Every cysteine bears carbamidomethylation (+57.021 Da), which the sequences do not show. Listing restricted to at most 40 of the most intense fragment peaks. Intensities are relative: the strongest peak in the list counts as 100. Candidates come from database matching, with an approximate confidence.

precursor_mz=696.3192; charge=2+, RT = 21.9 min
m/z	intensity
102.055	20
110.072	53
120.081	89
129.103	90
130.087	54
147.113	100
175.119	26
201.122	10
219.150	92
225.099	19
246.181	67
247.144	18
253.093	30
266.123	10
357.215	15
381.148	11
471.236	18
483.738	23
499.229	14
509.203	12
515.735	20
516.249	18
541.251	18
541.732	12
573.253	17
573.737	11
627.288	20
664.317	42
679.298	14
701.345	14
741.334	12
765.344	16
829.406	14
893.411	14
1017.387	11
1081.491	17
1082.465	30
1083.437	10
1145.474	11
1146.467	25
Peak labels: y1 +K 147.113, y2 +V 246.181, y6 765.344, y7 +Q 893.411, y8(2+) +H 515.735, y9 +D 1145.474, y9(2+) 573.253, b2 +FV 247.144, b4 +DH 499.229, b5 +Q 627.288, b6 +N 741.334, b8(2+) +M(ox)E 509.203, b9 +E 1146.467, b9(2+) 573.737, y1-H2O 129.103, y1-NH3 130.087, y3-H2O 357.215, y6-CH4SO 701.345, y7-CH4SO 829.406, y8-CH4SO(2+) 483.738, y9-CH4SO 1081.491, y9-CH4SO(2+) 541.251, a2 219.150, a4 471.236, precursor-CH4SO(2+) 664.317, DH-CO internal 225.099, DH internal 253.093, HQ internal 266.123, imm E 102.055, imm H 110.072, imm F 120.081
Match: FVDHQNM(ox)EEVK, probability 0.99
Modifications: oxidation on M7; Matched intensity: 87%; Bond coverage: 8 of 10; From protein: Dehydrogenase/reductase SDR family member 1 (dhs-9, Q9N538); Location: 70-80; Taxon: Caenorhabditis elegans; Order taken from the database: F1-V2, M7-E8

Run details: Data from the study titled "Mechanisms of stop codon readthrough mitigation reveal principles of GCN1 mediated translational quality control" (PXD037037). The study covers Caenorhabditis elegans and Homo sapiens. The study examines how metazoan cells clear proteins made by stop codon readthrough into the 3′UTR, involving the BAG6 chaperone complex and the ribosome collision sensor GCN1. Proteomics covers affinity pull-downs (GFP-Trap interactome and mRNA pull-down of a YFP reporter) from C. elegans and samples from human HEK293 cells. Protease: trypsin. Mass spectrometer Q Exactive HF, fragmentation HCD.